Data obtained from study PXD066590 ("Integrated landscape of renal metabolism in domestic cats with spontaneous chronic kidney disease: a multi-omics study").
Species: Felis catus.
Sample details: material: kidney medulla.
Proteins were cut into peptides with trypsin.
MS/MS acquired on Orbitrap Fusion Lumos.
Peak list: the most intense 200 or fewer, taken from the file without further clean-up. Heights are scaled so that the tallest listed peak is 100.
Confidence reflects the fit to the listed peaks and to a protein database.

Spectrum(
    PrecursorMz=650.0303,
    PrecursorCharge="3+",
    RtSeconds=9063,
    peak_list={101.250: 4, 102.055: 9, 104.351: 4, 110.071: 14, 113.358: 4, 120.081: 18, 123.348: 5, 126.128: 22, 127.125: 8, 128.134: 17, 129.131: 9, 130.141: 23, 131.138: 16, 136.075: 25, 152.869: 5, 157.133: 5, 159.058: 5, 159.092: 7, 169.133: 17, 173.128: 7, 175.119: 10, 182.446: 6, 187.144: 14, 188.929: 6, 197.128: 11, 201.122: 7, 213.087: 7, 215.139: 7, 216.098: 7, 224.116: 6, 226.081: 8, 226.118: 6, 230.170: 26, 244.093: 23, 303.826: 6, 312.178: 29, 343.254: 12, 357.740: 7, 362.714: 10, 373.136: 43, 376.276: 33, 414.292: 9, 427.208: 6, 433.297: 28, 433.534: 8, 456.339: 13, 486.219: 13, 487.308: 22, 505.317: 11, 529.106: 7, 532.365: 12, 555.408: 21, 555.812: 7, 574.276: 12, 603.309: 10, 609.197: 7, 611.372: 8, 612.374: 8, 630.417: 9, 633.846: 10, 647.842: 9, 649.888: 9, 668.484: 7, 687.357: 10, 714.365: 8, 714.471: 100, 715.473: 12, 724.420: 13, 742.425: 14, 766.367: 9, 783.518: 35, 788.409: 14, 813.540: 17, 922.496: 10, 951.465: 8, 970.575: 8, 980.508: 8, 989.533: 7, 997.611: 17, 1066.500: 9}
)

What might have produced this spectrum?
- [+229.1629]-LLVLDVDYTLFDHR (confidence 99%)

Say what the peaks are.
- 110.071: immonium H
- 120.081: immonium F
- 126.128: tag reporter
- 127.125: tag reporter
- 128.134: tag reporter
- 129.131: tag reporter
- 130.141: tag reporter
- 131.138: tag reporter
- 136.075: immonium Y
- 175.119: y1
- 230.170: intact tag
- 312.178: y2
- 343.254: b1
- 427.208: y3
- 456.339: b2
- 555.408: b3
- 574.276: y4
- 668.484: b4
- 687.357: y5
- 783.518: b5
- 788.409: y6
- 951.465: y7
- 997.611: b7
- 1066.500: y8

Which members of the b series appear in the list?
b1, b2, b3, b4, b5 and b7.

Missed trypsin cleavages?
Missed cleavages: none.

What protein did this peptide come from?
Ubiquitin-like domain-containing CTD phosphatase 1 (UBLCP1, A0ABI7WS28), residues 139 to 152.

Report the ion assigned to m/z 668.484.
Ion b4 is the peak at m/z 668.484: the first 4 residues (LLVL), charge 1+.